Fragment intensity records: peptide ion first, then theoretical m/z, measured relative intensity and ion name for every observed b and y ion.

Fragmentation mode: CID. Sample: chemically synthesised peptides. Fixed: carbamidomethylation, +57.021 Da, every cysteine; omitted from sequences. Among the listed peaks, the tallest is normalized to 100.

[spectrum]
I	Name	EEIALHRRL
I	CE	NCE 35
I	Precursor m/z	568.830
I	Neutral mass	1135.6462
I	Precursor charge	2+
ProductMz Rel. Int. assignment
 259.0925         8        b2
 288.2030         6        y2
 291.1852         2      y4++
 347.7272         2      y5++
 372.1765         4        b3
 383.2458        30      y6++
 425.2325         9      b7++
 439.7878       100      y7++
 443.2137         6        b4
 444.3041         3        y3
 503.2831        97      b8++
 504.3091        61      y8++
 556.2977         1        b5
 581.3630         3        y4
 693.3566         3        b6
 694.4471         2        y5
 765.4842         1        y6
 849.4577         8        b7

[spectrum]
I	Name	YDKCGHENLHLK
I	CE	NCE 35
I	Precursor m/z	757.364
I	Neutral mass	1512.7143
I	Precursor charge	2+
ProductMz Rel. Int. assignment
 260.1969         5        y2
 397.2558        12        y3
 407.1925         5        b3
 445.6767         3      b7++
 510.3398        10        y4
 554.2719        15      y9++
 567.2231        18        b4
 618.3193       100     y10++
 624.2446        19        b5
 627.7697        21     b10++
 675.8328        23     y11++
 684.3117        92     b11++
 890.3461        32        b7
 947.5057        42        y8
1004.3890         6        b8
1107.5364        36        y9
1117.4731        16        b9
1235.6313         2       y10
1254.5320        20       b10
1367.6161         5       b11

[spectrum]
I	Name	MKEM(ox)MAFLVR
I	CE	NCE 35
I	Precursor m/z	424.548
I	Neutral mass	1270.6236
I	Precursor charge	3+
ProductMz Rel. Int. assignment
 130.5750         3      b2++
 175.1190         5        y1
 194.1394         3      y3++
 260.1427         4        b2
 267.6736         9      y4++
 268.6140         4      b4++
 274.1874        34        y2
 303.1921         4      y5++
 334.1342        21      b5++
 368.7124         1      y6++
 369.6528        26      b6++
 387.2714       100        y3
 389.1853         9        b3
 442.2301         4      y7++
 443.1870        17      b7++
 499.7290        12      b8++
 506.7513         2      y8++
 534.3398        39        y4
 536.2207         4        b4
 549.2632         2      b9++
 570.7988        93      y9++
 605.3770        33        y5
 667.2612         5        b5
 736.4174         2        y6
 738.2983        14        b6
 885.3668         4        b7

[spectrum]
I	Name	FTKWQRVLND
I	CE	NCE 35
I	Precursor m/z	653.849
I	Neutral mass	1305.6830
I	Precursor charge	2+
ProductMz Rel. Int. assignment
 248.0877         7        y2
 249.1234         4        b2
 361.1718         6        y3
 377.2183        10        b3
 424.2323         4      b6++
 460.2402         5        y4
 465.7432         4      y7++
 473.7665         8      b7++
 529.7907       100      y8++
 563.2977        19        b4
 580.3146        27      y9++
 587.3300        52      b9++
 616.3413        19        y5
 691.3562         7        b5
 744.3999        38        y6
 847.4573        14        b6
 930.4792        85        y7
 946.5258        23        b7
1058.5741        10        y8
1059.6099        25        b8

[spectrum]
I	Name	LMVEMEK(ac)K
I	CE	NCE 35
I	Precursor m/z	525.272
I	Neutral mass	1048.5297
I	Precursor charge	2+
ProductMz Rel. Int. assignment
 245.1318        30        b2
 317.2183         5        y2
 344.2002         9        b3
 403.2098        14      y6++
 446.2609         7        y3
 468.7301         4      y7++
 473.2428         7        b4
 577.3014        18        y4
 604.2833         6        b5
 706.3440        36        y5
 733.3259         7        b6
 805.4124       100        y6
 903.4315         6        b7
 936.4529         4        y7

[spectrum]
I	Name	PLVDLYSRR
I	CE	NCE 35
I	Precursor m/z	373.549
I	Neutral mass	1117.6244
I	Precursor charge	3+
ProductMz Rel. Int. assignment
 175.1190         2        y1
 211.1441         8        b2
 310.2125         4        b3
 347.7034        50      y5++
 405.2169         9      y6++
 418.2521         1        y3
 425.2395         9        b4
 454.7511       100      y7++
 472.7636         2      b8++
 511.2931        38      y8++